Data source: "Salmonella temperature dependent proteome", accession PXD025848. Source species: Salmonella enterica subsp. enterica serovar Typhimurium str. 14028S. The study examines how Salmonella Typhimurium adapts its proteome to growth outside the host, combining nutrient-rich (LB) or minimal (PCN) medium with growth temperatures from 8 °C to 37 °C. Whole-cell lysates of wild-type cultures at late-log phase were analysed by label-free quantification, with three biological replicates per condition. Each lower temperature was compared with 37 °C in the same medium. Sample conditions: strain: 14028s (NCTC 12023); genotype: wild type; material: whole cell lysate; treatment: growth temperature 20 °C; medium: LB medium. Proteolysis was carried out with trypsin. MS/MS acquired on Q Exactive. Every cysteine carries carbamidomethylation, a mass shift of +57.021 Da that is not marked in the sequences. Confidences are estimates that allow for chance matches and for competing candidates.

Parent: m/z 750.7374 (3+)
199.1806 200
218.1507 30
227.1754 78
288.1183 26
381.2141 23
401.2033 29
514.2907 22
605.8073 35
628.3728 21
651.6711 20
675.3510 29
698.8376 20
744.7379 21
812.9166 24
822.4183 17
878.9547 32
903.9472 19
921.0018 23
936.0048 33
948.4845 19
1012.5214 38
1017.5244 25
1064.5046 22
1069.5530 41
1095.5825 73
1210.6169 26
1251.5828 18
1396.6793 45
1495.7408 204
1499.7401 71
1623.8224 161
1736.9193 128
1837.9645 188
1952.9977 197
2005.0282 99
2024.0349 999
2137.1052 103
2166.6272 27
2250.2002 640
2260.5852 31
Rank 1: LIADTLKVADDTQRSELYAK (high, 99%)
Chemical formula: C98H164N26O34
Calculated mass: 2249.1903 Da
Mass error: +0.0 ppm
Share of listed intensity explained: 87%
Neutral mass: 2249.190 Da
Order not shown by the fragments: A9-D10, T12-E16, A19-K20
Marked peaks:
ion	m/z
a2	199.18
y2	218.15
b2	227.18
int(ADT)	288.12
y3	381.21
int(IADT)	401.20
b5	514.29
y10(2+)	605.81
y17(3+)	651.67
y18(3+)	675.35
y12(2+)	698.84
precursor-H2O(3+)	744.74
b16(2+)	878.95
y18(2+)	1012.52
y9	1095.58
y10	1210.62
y12	1396.68
y13	1495.74
y14	1623.82
y15	1736.92
y16	1837.96
y17	1953.00
y18	2024.03
y19	2137.11
precursor	2250.20